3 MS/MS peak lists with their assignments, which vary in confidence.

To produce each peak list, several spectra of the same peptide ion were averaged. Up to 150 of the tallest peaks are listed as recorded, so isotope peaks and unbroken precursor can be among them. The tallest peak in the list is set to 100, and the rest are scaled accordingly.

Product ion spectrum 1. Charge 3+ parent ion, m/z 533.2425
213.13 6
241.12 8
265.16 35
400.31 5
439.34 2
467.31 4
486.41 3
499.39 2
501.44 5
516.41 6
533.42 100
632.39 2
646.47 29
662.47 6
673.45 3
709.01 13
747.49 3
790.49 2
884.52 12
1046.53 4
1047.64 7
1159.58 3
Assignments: a2 at 265.16; b11-H2O++ at 632.39; y7 at 646.47; y13-H2O++ at 709.01; y9 at 884.52; y10 at 1047.64; y11-NH3 at 1159.58
Ranked matches:
1. YEEEYTHGSNAGLK, probability 0.60

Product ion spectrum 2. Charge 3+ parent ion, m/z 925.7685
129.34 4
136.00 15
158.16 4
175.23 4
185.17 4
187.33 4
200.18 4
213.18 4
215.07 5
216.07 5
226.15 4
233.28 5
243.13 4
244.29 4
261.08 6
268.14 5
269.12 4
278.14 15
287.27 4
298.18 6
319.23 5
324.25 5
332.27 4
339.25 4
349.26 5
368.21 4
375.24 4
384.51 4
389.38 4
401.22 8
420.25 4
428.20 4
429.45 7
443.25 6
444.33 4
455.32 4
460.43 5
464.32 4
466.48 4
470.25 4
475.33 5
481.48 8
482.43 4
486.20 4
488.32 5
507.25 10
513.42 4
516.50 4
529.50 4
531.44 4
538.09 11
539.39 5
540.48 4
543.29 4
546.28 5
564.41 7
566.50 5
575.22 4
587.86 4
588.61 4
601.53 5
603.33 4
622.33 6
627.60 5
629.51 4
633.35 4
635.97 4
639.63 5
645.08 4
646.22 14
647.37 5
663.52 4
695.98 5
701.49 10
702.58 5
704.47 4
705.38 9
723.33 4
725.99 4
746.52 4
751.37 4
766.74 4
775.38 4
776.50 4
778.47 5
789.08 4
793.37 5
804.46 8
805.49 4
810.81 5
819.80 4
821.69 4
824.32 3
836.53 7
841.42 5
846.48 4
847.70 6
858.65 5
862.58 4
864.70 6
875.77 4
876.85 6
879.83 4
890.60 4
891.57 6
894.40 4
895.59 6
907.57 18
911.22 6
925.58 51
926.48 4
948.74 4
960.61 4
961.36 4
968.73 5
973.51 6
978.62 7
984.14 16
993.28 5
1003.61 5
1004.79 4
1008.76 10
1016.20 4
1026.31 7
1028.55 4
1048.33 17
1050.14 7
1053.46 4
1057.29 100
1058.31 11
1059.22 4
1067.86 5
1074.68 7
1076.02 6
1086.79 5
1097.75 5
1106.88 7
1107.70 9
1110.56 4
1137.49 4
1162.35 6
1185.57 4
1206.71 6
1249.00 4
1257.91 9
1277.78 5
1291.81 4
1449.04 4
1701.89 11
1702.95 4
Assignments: immonium Y at 136.00; b2 at 278.14; y3 at 319.23; b3 at 349.26; y4 at 420.25; y5 at 507.25; b5 at 564.41; y6 at 622.33; b6-NH3 at 646.22; b6-NH3 isotope at 647.37; y7 at 723.33; y8 at 836.53; y9 at 973.51; y17++ at 1008.76; y18-H2O++ or y18-NH3++ at 1048.33; y18++ at 1057.29; y10 at 1110.56; b22++ at 1257.91
Ranked matches:
1. YNASQVPPEWHGWLHHITDSTGDK, probability 0.99
Calculated mass: 2774.2837 Da; Bond coverage: 14 of 23

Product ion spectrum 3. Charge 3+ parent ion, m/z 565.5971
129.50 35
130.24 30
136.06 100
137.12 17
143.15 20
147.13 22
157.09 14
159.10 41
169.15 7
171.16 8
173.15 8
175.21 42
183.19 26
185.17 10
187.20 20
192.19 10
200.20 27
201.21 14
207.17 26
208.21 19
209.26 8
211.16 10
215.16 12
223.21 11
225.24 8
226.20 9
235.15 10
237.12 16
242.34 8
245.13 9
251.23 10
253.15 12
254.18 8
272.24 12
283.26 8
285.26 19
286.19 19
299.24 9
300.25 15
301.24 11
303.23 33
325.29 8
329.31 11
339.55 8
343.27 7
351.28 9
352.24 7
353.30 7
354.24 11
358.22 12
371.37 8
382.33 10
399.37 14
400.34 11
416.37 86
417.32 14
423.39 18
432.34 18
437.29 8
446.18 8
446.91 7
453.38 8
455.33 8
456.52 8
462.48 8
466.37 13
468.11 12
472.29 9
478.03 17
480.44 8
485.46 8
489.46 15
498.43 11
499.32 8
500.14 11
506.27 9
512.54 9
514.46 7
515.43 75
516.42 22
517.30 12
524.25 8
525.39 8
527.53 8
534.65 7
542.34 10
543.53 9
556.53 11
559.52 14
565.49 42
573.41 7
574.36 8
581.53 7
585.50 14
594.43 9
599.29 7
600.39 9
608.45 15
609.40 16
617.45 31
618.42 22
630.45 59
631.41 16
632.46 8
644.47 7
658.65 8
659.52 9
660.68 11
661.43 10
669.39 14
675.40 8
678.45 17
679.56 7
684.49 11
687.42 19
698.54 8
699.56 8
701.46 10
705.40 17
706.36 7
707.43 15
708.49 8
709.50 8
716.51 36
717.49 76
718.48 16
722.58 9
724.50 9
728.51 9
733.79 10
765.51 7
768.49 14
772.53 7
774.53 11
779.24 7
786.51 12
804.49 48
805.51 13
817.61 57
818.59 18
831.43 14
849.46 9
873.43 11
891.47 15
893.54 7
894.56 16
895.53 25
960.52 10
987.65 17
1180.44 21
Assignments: immonium Y at 136.06; immonium W at 159.10; y1 at 175.21; y2-H2O at 285.26; y2-NH3 at 286.19; y2 at 303.23; b6++ at 353.30; y3 at 416.37; y3 isotope at 417.32; b7-H2O++ at 437.29; b7++ at 446.18; y4-NH3 at 498.43; y4 at 515.43; y4 isotope at 516.42; b9-H2O++ at 524.25; y5 at 630.45; y5 isotope at 631.41; y11++ at 658.65; b6 at 705.40; b6 isotope at 706.36; y6 at 717.49; y6 isotope at 718.48; y7 at 804.49; y7 isotope at 805.51; b7 at 891.47; b10 at 1180.44
Ranked matches:
1. YTDHTSWSSDVIQR, probability 0.99
Calculated mass: 1693.7696 Da; Bond coverage: 9 of 13

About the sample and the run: The origin of the sample is Zea mays. Fragmentation technique: HCD. MS2 resolution: low (0.5 m/z tolerance).